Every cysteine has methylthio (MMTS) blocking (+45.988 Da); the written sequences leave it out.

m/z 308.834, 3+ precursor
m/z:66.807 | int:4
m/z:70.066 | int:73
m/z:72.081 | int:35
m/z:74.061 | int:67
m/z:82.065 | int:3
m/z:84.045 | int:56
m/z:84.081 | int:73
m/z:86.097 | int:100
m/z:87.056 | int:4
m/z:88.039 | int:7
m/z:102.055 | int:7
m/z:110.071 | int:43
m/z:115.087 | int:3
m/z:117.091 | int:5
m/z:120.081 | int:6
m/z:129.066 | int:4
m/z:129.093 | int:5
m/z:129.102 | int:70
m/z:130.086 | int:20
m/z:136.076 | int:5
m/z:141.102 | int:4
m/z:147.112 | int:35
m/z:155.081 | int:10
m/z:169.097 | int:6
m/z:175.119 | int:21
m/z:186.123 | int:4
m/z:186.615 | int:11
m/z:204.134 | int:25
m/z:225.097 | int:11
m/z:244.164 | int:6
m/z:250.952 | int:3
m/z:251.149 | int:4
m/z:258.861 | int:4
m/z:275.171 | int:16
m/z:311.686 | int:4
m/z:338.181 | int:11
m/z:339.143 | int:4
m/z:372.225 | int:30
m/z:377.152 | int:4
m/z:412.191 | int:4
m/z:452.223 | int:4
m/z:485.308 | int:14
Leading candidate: TNSHLPAGK
Confidence: confident
Not ruled out: n/a
Share of listed intensity explained: 77%; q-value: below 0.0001; Protein: Fatty acid synthase subunit beta (FAS1, P07149); Taxon: Saccharomyces cerevisiae; Measured neutral mass: 923.480 Da
Peak assignments:
m/z:66.807 | int:4 | id:none
m/z:70.066 | int:73 | id:imm P
m/z:72.081 | int:35 | id:none
m/z:74.061 | int:67 | id:y1^2
m/z:82.065 | int:3 | id:none
m/z:84.045 | int:56 | id:none
m/z:84.081 | int:73 | id:imm K-17
m/z:86.097 | int:100 | id:imm L/I
m/z:87.056 | int:4 | id:imm N
m/z:88.039 | int:7 | id:none
m/z:102.055 | int:7 | id:none
m/z:110.071 | int:43 | id:imm H
m/z:115.087 | int:3 | id:none
m/z:117.091 | int:5 | id:none
m/z:120.081 | int:6 | id:none
m/z:129.066 | int:4 | id:int. AG
m/z:129.093 | int:5 | id:none
m/z:129.102 | int:70 | id:y1-18
m/z:130.086 | int:20 | id:y1-17
m/z:136.076 | int:5 | id:none
m/z:141.102 | int:4 | id:int. PA-28
m/z:147.112 | int:35 | id:y1
m/z:155.081 | int:10 | id:none
m/z:169.097 | int:6 | id:int. PA
m/z:175.119 | int:21 | id:none
m/z:186.123 | int:4 | id:y2-18
m/z:186.615 | int:11 | id:y4^2
m/z:204.134 | int:25 | id:y2
m/z:225.097 | int:11 | id:int. SH
m/z:244.164 | int:6 | id:none
m/z:250.952 | int:3 | id:none
m/z:251.149 | int:4 | id:int. HL
m/z:258.861 | int:4 | id:none
m/z:275.171 | int:16 | id:y3
m/z:311.686 | int:4 | id:y6^2
m/z:338.181 | int:11 | id:int. SHL
m/z:339.143 | int:4 | id:int. NSH
m/z:372.225 | int:30 | id:y4
m/z:377.152 | int:4 | id:none
m/z:412.191 | int:4 | id:none
m/z:452.223 | int:4 | id:int. NSHL
m/z:485.308 | int:14 | id:y5

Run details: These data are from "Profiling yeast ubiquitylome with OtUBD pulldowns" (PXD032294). Material from Saccharomyces cerevisiae was analysed. Yeast grown in YPD to mid-log phase and lysed by cryogrinding with NEM. Lysate was native or urea-denatured, then pulled down with OtUBD or control resin and eluted with glycine pH 2.5. Proteins were MMTS-alkylated, trypsin-digested and analysed by LC-MS/MS on a Q Exactive. Sample details: material: whole cell lysate, affinity pulldown eluate; medium: YPD; time: mid-exponential phase. Digestion was done with trypsin. Note that the instrument was Q Exactive.